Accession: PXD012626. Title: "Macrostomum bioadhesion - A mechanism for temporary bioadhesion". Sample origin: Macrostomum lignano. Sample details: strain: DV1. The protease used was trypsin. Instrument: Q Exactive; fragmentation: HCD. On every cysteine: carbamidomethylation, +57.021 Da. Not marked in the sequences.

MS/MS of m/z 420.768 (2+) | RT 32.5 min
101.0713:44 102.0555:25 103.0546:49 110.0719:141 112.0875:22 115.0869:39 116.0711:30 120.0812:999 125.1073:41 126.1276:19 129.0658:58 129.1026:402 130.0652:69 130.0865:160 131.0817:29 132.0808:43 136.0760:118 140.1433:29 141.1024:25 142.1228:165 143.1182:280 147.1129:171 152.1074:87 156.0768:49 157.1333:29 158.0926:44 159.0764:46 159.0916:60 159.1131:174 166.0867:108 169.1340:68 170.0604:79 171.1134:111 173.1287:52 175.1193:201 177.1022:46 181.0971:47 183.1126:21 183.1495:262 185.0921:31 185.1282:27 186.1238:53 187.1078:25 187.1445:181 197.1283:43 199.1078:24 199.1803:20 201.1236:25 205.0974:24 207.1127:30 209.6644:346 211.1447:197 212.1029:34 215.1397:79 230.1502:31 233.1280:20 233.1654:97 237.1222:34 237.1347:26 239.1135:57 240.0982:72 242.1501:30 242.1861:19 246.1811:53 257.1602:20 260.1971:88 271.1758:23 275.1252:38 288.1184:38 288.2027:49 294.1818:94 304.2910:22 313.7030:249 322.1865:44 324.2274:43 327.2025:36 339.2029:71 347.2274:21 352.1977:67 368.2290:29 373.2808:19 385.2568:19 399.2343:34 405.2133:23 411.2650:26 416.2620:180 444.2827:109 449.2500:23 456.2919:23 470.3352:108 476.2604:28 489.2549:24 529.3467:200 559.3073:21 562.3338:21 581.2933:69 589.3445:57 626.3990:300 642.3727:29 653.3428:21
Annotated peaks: 175.1193 y1 +R, 288.2027 y2 +L, 416.2620 y3 +Q, 529.3467 y4 +L, 626.3990 y5 +P, 313.7030 y5^2, 215.1397 b2 +LT, 158.0926 y1-NH3, 271.1758 y2-NH3, 399.2343 y3-NH3, 197.1283 b2-H2O, 294.1818 b3-H2O, 187.1445 a2, 339.2029 int. PLQ, 101.0713 imm(Q), 112.0875 imm(R-NH3)
Assignment: LTPLQLR
Confidence: probable, 95%
Mods: none; Theoretical neutral mass: 839.5229 Da; Share of listed intensity explained: 22%; Backbone bonds with an ion: 5 of 6; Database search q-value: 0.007; Measured neutral mass: 839.521 Da; Order taken from the database: L1-T2